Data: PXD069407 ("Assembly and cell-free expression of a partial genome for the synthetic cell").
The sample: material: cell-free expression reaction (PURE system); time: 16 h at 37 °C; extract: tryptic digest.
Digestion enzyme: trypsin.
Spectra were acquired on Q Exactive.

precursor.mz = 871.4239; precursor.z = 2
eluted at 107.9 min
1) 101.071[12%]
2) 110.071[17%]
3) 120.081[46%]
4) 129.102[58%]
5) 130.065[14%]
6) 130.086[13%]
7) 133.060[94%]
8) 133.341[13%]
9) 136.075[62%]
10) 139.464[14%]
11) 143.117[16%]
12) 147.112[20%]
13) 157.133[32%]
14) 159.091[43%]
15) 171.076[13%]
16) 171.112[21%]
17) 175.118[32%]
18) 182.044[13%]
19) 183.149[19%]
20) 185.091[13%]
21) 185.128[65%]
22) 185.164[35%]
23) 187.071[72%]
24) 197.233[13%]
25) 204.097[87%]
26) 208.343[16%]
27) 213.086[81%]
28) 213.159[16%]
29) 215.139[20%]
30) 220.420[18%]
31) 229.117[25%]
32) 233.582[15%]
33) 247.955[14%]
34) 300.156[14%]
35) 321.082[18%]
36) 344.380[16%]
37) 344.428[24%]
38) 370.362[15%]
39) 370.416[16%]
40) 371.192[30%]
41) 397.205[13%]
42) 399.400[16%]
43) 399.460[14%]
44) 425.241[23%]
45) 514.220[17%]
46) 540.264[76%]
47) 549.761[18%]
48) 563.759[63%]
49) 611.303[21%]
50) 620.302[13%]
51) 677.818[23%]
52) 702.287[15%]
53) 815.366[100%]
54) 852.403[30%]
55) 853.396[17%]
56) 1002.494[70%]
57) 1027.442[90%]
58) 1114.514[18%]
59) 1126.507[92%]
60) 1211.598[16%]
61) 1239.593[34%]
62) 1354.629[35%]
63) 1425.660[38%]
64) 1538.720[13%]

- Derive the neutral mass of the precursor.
  1740.833 Da = 2 × (m/z − 1.00728).

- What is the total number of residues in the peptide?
  15 residues long.

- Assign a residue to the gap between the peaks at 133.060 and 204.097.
  The peaks are 71.037 apart, matching alanine (A) with residue mass 71.037.

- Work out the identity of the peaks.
  133.060  y1+
204.097  y2+
702.287  b5+
815.366  b6+
1027.442  b8+
514.220  b8++
1126.507  b9+
563.759  b9++
1239.593  b10+
620.302  b10++
1354.629  b11+
677.818  b11++
1425.660  b12+
187.071  y2-NH3+
300.156  y3-NH3+
371.192  y4-NH3+
611.303  b10-H2O++
1211.598  a10+
157.133  int(AL-CO)
185.091  int(PD-CO)
185.128  int(AL)
185.164  int(VI-CO)
213.086  int(PD)
213.159  int(VI)
229.117  int(ID)
425.241  int(LPDV)
540.264  int(PDVID)
159.091  imm W

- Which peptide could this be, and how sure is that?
  WDRDELPDVIDALAN - 99%

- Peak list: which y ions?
  y1 and y2.

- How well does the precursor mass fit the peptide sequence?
  The m/z should be 871.4232 in theory, so the error is +0.8 ppm.